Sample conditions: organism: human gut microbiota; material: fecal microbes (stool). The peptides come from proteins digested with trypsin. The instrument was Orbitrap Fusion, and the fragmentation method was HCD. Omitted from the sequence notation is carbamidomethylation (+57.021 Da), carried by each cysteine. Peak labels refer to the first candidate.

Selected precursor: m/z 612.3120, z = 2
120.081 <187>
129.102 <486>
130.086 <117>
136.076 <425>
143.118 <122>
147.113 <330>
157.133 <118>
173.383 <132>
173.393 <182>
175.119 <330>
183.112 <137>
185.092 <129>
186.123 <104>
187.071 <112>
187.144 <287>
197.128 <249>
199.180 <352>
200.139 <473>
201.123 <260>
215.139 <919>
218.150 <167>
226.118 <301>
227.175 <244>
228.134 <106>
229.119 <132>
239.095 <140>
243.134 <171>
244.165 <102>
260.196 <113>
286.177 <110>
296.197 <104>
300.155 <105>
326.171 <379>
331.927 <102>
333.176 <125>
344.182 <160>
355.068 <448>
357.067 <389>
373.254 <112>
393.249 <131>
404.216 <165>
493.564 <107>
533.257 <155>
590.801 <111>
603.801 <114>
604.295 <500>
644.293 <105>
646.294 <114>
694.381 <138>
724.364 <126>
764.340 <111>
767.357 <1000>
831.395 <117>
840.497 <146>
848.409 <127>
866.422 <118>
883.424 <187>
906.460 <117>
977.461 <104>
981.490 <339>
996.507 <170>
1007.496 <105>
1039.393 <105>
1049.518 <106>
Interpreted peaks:
| m/z | ion |
|---|---|
| 147.113 | y1 |
| 218.150 | y2 |
| 333.176 | y3 |
| 404.216 | y4 |
| 533.257 | y5 |
| 604.295 | y6 |
| 767.357 | y7 |
| 981.490 | y9 |
| 243.134 | b2 |
| 344.182 | b3 |
| 129.102 | y1-18 |
| 130.086 | y1-17 |
| 200.139 | y2-18 |
| 201.123 | y2-17 |
| 326.171 | b3-18 |
| 215.139 | a2 |
| 603.801 | parent-17^2 |
| 136.076 | Imm-Y |
Best hit: EITIYAEADAK (confidence 0.99)
Mods: none | Chemical formula: C54H86N12O20 | Calculated monoisotopic mass: 1222.6081 Da | Mass error: +1.1 ppm | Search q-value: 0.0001 | Measured neutral mass: 1222.609 Da